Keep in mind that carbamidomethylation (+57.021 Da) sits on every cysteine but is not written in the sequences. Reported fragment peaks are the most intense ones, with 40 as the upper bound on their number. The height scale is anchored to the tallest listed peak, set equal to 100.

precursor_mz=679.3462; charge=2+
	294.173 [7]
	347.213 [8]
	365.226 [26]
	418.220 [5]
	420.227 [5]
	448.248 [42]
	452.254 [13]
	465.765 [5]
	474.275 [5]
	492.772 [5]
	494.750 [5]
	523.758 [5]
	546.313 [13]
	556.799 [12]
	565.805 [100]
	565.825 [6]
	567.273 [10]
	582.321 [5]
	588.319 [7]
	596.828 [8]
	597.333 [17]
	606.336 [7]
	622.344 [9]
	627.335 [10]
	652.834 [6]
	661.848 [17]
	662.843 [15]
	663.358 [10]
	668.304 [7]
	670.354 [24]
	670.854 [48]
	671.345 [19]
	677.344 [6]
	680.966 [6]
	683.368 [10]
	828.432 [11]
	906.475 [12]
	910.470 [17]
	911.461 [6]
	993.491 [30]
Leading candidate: NLHSDKSKPGQF 99%
PTMs: none
Chemical formula: C59H92N18O19
Calculated monoisotopic mass: 1356.6786 Da
Error: -0.6 ppm
Explained intensity: 58%
Cleavages seen: 8 of 11
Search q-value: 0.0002
Protein: Na(+)/H(+) exchange regulatory cofactor NHE-RF1 (NHERF1, O14745)
Protein's organism: Homo sapiens
Measured neutral mass: 1356.678 Da
Order not fixed by the main ion series: S7-K8, P9-Q11
Ions assigned:
663.358	y6
906.475	y8
993.491	y9
565.805	y10++
622.344	y11++
452.254	b4
567.273	b5
910.470	b8
596.828	b11++
556.799	y10-H2O++
677.344	b6-H2O
523.758	b10-H2O++
588.319	b11-NH3++
670.354	precursor-H2O++
670.854	precursor-NH3++
671.345	precursor-NH3++ M+1
911.461	b8 M+1

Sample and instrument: The sample material stems from Homo sapiens. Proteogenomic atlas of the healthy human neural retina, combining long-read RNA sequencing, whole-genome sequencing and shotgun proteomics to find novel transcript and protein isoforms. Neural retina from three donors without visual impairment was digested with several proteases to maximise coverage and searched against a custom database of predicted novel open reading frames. The sample: material: neural retina; clinical group: healthy (no visual impairment). Proteolysis: chymotrypsin. Instrument for these spectra: timsTOF Pro 2.